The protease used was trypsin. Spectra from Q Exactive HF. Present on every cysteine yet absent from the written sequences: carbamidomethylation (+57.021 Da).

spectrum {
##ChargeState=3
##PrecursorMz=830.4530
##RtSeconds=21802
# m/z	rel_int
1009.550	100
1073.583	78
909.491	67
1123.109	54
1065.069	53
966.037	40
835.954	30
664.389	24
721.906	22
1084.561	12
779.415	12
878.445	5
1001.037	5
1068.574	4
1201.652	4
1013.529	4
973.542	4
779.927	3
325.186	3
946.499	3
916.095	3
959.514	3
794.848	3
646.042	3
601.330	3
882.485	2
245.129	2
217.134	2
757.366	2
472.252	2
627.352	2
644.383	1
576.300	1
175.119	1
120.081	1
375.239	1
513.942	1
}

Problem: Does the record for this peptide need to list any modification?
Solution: No, none.

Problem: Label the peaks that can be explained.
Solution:
120.081 immonium F
175.119 y1
217.134 a2
245.129 b2
325.186 internal-PVQ
375.239 y3
472.252 b4
601.330 y5
664.389 y12^2
721.906 y13^2
779.415 y14^2
835.954 y15^2
909.491 y16^2
959.514 y8
966.037 y17^2
1001.037 y18-NH3^2
1009.550 y18^2
1013.529 y9-NH3
1065.069 y19-NH3^2
1073.583 y19^2
1084.561 y10-NH3
1123.109 y20^2

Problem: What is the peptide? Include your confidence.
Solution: FPVQSLFLDDLLAATTRPESLR, firm, 99%

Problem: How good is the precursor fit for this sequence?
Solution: The calculated m/z is 830.4515, so the error is +1.8 ppm.

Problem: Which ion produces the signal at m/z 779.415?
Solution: The peak at m/z 779.415 is assigned to y14^2, which represents the last 14 residues (DDLLAATTRPESLR), charge 2+.

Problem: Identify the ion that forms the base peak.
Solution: The ion observed at m/z 1009.550 is y18^2. It represents the last 18 residues (SLFLDDLLAATTRPESLR), charge 2+.